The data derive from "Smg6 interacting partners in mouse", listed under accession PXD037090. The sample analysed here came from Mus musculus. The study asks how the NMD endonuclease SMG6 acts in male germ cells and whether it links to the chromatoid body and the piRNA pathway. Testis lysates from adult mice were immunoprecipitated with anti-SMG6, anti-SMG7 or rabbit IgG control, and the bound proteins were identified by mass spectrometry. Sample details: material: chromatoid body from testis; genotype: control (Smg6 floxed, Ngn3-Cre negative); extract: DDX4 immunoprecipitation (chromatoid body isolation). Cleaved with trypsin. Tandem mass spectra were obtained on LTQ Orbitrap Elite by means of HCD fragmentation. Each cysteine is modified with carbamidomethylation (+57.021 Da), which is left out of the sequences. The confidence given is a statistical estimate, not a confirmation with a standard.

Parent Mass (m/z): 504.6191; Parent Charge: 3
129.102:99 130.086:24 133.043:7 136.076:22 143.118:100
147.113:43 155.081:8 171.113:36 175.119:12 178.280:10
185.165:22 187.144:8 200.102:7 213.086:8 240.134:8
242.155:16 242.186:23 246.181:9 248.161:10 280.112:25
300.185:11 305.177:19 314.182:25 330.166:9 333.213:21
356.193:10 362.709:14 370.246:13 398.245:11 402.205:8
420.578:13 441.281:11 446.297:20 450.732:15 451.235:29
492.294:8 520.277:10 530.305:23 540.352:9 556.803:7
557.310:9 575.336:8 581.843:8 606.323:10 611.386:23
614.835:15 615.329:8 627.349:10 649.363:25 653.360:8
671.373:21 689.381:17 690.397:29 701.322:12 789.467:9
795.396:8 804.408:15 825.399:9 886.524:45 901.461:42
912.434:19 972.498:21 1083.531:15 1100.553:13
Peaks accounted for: 147.113 is y1, 246.181 is y2, 333.213 is y3, 446.297 is y4, 575.336 is y5, 689.381 is y6, 804.408 is y7, 901.461 is y8, 451.235 is y8(2+), 972.498 is y9, 1100.553 is y10, 614.835 is y11(2+), 671.373 is y12(2+), 171.113 is b2, 540.352 is b5, 611.386 is b6, 129.102 is y1-H2O, 130.086 is y1-NH3, 1083.531 is y10-NH3, 143.118 is a2, 200.102 is int. QA, 213.086 is int. PD, 242.186 is int. LK, 330.166 is int. EIS, 370.246 is int. LKQ, 441.281 is int. LKQA
Sequences that fit:
1. AVLKQAPDNEISVK (prob. 99%)
Error: -0.0 ppm
Protein: Cell growth-regulating nucleolar protein (Lyar, Q08288)
Position in protein: 326-339
Order not shown by the fragments: A1-V2